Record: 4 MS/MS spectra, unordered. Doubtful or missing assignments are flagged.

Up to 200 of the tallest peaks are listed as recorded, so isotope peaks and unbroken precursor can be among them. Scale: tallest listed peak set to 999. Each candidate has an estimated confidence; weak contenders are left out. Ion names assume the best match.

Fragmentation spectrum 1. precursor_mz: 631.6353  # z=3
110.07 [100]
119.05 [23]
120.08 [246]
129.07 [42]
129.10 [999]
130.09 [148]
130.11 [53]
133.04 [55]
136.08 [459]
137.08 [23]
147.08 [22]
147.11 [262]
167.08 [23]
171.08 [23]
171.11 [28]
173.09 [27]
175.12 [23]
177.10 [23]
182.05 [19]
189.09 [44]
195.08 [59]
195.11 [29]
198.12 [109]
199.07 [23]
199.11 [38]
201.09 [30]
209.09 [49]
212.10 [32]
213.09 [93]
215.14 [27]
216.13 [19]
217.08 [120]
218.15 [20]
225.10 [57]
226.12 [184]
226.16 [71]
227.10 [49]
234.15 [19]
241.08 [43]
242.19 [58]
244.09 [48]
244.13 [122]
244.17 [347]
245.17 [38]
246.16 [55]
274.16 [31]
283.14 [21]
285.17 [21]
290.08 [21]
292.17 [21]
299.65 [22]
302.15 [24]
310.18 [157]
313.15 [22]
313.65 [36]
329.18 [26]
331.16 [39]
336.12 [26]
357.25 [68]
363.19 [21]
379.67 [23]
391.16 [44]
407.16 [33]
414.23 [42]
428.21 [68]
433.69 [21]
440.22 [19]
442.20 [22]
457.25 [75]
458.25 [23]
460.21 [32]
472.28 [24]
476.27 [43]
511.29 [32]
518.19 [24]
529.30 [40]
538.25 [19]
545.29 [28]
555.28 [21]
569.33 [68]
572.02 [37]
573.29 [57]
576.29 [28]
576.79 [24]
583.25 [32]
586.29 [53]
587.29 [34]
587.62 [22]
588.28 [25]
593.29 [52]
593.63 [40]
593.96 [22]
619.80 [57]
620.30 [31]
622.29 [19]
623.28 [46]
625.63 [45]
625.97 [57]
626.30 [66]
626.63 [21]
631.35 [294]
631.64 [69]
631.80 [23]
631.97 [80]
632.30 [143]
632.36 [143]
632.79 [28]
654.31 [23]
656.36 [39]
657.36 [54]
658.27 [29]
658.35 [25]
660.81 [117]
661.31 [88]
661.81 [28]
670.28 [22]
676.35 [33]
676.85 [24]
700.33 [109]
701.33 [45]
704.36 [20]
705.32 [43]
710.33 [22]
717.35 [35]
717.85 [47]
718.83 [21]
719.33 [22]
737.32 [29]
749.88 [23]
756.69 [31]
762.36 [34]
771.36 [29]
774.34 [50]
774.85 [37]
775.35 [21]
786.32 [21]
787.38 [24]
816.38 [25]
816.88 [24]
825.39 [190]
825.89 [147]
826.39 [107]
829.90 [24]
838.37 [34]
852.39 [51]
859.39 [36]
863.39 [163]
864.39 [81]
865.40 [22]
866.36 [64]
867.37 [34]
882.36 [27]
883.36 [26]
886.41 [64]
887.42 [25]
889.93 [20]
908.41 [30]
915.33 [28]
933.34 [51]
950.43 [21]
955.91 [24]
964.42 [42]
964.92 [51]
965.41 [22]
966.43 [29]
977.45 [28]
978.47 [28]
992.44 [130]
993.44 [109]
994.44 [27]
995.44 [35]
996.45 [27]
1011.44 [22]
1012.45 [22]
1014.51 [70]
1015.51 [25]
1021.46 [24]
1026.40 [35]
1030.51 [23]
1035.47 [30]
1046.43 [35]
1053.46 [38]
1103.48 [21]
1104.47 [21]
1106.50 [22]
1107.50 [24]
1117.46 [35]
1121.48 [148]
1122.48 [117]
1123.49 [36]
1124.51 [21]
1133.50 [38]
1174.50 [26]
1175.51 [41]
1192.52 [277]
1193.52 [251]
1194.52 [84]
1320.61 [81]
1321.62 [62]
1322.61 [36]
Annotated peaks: 147.11: y1+ +K, 310.18: y2+ +Y, 457.25: y3+ +F, 586.29: y4+ +E, 700.33: y5+ +N, 863.39: y6+ +Y, 992.44: y7+ +E, 1121.48: y8+ +E, 1192.52: y9+ +A, 1320.61: y10+ +K, 660.81: y10++, 717.35: y11++ +I, 825.39: y13++ +SE, 593.29: y14+++ +K, 244.13: b2+ +N[+0.9840]K, 331.16: b3+ +S, 460.21: b4+ +E, 573.29: b5+ +I, 1030.51: b9+, 654.31: b11++ +YN, 718.83: b12++ +E, 129.10: y1-H2O+, 130.09: y1-NH3+, 292.17: y2-H2O+, 147.08: y2-NH3++, 440.22: y3-NH3+, 1103.48: y8-H2O+, 1174.50: y9-H2O+, 816.38: y13-H2O++, 226.12: b2-H2O+, 227.10: b2-NH3+, 313.15: b3-H2O+, 442.20: b4-H2O+, 555.28: b5-H2O+, 216.13: a2+, 545.29: a5+, 625.63: p-H2O+++, 631.64: p+++, 173.09: internal-AE-CO, 189.09: internal-SE-CO, 199.07: internal-SE-H2O, 201.09: internal-AE, 217.08: internal-SE, 242.19: internal-IK, 244.09: internal-NE, 329.18: internal-KAE, 391.16: internal-NEF, 407.16: internal-EYN, 120.08: immonium F, 136.08: immonium Y, 130.11: y1-H2O+ 13C, 137.08: immonium Y 13C, 458.25: y3+ 13C, 587.29: y4+ 13C, 588.28: y4+ 13C2, 593.63: y14+++ 13C, 593.96: y14+++ 13C2, 625.97: p-H2O+++ 13C, 626.30: p-H2O+++ 13C2, 626.63: p-H2O+++ 13C3, 631.97: p+++ 13C, 632.30: p+++ 13C2, 661.31: y10++ 13C, 661.81: y10++ 13C2, 701.33: y5+ 13C, 717.85: y11++ 13C, 719.33: b12++ 13C, 816.88: y13-H2O++ 13C, 825.89: y13++ 13C, 826.39: y13++ 13C2, 864.39: y6+ 13C, 865.40: y6+ 13C2, 993.44: y7+ 13C, 994.44: y7+ 13C2, 1104.47: y8-H2O+ 13C, 1122.48: y8+ 13C, 1123.49: y8+ 13C2, 1124.51: y8+ 13C3, 1193.52: y9+ 13C, 1194.52: y9+ 13C2, 1321.62: y10+ 13C, 1322.61: y10+ 13C2
Top candidate: N[+0.9840]KSEIKAEEYNEFYK (confident, 99%)

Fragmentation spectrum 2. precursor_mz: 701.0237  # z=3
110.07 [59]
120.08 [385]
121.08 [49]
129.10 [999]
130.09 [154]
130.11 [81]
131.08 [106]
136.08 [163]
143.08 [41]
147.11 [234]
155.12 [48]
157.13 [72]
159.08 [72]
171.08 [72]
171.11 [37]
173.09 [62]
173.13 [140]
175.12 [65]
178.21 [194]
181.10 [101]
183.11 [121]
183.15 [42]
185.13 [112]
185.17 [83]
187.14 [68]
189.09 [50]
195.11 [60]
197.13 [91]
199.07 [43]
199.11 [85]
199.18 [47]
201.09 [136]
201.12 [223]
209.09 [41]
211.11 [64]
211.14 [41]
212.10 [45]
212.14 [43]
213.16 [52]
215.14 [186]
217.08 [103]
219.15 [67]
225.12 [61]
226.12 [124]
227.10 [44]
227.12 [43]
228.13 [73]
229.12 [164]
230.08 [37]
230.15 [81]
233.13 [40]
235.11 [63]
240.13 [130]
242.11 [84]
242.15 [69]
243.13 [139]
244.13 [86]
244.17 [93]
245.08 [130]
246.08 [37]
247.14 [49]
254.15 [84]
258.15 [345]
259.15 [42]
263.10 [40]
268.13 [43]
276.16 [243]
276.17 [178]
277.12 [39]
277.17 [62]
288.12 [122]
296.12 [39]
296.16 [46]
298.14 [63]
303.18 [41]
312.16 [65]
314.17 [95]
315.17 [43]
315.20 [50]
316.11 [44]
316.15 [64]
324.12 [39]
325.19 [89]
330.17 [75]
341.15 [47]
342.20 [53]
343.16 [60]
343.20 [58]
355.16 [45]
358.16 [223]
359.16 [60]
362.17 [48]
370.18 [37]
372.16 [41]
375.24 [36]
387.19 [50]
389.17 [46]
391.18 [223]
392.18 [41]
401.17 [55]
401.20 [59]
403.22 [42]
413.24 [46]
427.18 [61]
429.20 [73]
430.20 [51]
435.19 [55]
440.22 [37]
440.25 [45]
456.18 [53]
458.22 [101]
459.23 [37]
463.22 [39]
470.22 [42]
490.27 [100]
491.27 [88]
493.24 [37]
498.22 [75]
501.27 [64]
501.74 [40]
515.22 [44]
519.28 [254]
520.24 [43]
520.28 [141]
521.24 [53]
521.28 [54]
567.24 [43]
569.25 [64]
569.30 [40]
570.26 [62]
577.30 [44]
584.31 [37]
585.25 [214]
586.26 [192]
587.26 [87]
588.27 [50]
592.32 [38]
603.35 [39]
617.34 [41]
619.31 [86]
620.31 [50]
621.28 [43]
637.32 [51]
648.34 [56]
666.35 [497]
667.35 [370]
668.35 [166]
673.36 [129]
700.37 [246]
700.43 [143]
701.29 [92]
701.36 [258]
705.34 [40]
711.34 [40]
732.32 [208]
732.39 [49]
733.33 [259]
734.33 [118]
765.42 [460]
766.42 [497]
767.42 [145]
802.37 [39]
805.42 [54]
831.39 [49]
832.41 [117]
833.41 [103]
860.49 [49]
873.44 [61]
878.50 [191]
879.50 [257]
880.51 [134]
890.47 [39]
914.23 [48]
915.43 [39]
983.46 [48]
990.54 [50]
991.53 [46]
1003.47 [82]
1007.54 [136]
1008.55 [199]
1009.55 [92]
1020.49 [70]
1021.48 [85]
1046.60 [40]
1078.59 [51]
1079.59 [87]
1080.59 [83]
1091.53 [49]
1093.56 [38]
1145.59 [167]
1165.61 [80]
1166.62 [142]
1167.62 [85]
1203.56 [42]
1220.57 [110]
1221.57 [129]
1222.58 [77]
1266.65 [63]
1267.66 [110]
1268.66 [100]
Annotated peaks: no assignments
Top candidate: no confident match

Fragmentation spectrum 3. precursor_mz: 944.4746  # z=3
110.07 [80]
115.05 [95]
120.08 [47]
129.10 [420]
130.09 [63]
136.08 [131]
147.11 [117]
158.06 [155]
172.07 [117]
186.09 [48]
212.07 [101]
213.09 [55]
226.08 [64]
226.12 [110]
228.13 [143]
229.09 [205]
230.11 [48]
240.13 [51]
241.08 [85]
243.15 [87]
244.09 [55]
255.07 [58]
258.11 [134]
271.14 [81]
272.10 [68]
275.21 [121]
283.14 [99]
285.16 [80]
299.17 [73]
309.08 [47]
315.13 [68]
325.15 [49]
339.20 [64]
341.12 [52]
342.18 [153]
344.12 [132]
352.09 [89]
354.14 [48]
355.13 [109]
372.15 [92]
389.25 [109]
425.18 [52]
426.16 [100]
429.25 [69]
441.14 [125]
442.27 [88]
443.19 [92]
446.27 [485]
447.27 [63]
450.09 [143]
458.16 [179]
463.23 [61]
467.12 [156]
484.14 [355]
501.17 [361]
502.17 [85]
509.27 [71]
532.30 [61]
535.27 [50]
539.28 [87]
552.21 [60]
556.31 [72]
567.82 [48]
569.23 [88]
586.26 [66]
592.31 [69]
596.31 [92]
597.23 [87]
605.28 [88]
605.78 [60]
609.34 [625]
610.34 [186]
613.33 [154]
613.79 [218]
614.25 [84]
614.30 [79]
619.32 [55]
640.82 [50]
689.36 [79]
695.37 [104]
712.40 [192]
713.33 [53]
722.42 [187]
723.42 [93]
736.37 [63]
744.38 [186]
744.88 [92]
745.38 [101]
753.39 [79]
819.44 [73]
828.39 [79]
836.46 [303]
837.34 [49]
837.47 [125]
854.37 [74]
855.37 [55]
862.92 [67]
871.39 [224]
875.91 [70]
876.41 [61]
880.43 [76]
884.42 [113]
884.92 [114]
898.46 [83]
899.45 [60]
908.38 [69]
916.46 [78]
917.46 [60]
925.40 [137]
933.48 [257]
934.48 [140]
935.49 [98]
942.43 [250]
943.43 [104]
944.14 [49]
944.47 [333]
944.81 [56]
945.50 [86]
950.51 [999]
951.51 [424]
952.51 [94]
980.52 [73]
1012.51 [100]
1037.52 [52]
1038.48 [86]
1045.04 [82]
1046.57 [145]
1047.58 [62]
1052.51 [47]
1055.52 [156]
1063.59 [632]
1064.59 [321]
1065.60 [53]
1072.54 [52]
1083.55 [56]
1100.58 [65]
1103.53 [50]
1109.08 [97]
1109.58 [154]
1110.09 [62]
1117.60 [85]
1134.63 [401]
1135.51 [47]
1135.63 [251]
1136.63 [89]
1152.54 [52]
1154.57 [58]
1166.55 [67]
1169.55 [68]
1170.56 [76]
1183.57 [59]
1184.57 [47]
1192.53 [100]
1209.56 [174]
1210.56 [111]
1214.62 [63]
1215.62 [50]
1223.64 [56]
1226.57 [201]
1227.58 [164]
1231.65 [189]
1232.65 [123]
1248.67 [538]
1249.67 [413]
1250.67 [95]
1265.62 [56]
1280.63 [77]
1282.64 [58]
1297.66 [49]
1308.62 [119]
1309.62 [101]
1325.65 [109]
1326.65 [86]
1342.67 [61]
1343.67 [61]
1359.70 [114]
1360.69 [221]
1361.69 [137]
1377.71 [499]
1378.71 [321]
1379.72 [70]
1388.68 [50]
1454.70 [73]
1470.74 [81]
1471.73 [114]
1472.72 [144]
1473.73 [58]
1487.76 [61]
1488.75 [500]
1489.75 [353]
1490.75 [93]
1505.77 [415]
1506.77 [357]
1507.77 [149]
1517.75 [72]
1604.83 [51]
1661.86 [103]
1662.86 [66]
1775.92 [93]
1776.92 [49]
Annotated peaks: no assignments
Top candidate: none found

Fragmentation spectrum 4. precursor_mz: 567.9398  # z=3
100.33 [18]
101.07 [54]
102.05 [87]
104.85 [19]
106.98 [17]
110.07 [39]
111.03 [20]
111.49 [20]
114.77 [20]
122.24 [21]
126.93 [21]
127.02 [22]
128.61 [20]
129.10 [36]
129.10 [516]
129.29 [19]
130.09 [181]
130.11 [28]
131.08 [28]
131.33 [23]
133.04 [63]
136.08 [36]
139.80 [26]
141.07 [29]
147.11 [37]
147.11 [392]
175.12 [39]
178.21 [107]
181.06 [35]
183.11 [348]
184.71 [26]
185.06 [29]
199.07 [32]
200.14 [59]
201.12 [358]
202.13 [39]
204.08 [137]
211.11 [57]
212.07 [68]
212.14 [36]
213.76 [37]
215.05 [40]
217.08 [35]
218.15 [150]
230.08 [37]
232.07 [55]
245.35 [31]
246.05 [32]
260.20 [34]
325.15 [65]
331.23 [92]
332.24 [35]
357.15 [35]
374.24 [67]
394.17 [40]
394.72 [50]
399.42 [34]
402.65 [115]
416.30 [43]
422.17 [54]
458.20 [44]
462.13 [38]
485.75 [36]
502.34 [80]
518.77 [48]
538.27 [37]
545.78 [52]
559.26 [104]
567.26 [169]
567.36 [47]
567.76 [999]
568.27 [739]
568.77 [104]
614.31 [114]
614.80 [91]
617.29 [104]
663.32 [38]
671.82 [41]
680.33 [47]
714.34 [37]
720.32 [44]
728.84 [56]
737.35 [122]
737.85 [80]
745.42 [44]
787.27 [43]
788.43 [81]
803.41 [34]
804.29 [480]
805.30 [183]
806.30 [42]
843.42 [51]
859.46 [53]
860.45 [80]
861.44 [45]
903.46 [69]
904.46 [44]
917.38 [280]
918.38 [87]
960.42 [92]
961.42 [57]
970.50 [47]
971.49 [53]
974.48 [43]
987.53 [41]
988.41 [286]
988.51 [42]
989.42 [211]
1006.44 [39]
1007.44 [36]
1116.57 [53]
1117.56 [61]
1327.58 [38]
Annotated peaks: 147.11: y1+ +K, 260.20: y2+ +L, 374.24: y3+ +N, 502.34: y4+ +K, 745.42: y6+ +NE, 860.45: y7+ +N[+0.9840], 988.51: y8+ +Q, 1117.56: y9+ +E, 680.33: y11++ +NQ, 737.35: y12++ +N, 129.10: y1-H2O+, 130.09: y1-NH3+, 843.42: y7-NH3+, 970.50: y8-H2O+, 485.75: y8-H2O++, 614.31: y10-H2O++, 614.80: y10-NH3++, 671.82: y11-NH3++, 728.84: y12-NH3++, 211.11: b2-H2O+, 325.15: b3-H2O+, 102.05: a1+, 201.12: a2+, 357.15: internal-NNQ, 101.07: immonium Q, 130.11: y1-H2O+ 13C, 202.13: a2+ 13C, 737.85: y12++ 13C, 861.44: y7+ 13C, 971.49: y8-H2O+ 13C
Top candidate: EVNNQEQN[+0.9840]NEKNLK (fairly confident, 90%) / EVNNQEQNN[+0.9840]EKNLK (doubtful, 5%)
Localization is not certain.

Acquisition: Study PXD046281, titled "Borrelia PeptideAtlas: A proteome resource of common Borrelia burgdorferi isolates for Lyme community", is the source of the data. Sampled organism(s): Borreliella burgdorferi. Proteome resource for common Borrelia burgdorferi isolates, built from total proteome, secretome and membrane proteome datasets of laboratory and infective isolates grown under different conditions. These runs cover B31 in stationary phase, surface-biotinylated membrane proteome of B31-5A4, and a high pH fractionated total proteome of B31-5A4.